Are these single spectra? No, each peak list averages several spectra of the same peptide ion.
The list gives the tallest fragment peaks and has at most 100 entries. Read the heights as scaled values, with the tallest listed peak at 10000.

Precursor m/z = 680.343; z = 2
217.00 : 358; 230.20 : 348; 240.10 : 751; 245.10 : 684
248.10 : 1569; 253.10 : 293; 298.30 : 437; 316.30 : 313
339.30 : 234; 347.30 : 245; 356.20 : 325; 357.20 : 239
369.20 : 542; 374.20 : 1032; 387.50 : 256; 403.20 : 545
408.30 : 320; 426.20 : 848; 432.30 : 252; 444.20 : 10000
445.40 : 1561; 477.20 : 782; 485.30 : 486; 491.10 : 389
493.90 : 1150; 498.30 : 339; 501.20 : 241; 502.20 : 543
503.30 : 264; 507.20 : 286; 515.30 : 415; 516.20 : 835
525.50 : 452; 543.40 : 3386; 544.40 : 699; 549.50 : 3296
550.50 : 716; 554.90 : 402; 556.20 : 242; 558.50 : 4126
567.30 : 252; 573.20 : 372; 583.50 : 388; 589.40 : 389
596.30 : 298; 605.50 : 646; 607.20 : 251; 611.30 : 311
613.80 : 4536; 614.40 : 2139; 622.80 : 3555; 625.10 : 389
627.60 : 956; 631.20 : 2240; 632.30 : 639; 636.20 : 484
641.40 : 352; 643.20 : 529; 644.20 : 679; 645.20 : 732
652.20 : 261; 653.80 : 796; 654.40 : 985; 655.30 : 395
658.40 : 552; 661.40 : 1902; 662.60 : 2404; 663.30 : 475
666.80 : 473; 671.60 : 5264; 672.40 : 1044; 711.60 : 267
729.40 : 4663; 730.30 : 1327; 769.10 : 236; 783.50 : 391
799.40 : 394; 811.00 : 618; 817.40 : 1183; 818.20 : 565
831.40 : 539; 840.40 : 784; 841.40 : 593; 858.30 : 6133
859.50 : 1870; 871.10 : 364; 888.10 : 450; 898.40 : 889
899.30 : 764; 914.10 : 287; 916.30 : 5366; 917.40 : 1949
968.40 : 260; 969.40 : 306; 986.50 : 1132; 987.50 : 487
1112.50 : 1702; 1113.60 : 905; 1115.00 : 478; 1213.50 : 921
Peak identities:
- 217.00: a2
- 245.10: b2
- 248.10: y2
- 347.30: y3
- 374.20: b3
- 426.20: y4-H2O
- 444.20: y4
- 445.40: y4 13C
- 493.90: y8++
- 502.20: b4
- 543.40: y5
- 544.40: y5 13C
- 549.50: y9-H2O++
- 558.50: y9++
- 613.80: y10-H2O++
- 622.80: y10++
- 631.20: b5
- 632.30: b5 13C
- 671.60: precursor-H2O++
- 729.40: y6
- 730.30: y6 13C
- 817.40: b6
- 840.40: y7-H2O
- 858.30: y7
- 898.40: b7-H2O
- 916.30: b7
- 917.40: b7 13C
- 986.50: y8
- 987.50: y8 13C
- 1112.50: b9
- 1113.60: b9 13C
- 1213.50: b10
Sequence: DEEKEWVPVTK (0.99)
Monoisotopic mass: 1358.6718 Da
Protein: Small ribosomal subunit protein uS5 (rps2, O74892)
Position in protein: 29-39
Residues the ladder does not order: none

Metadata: Sample species: Schizosaccharomyces pombe. Fragmentation = CID. The fragment scans are low resolution (about ±0.5 m/z).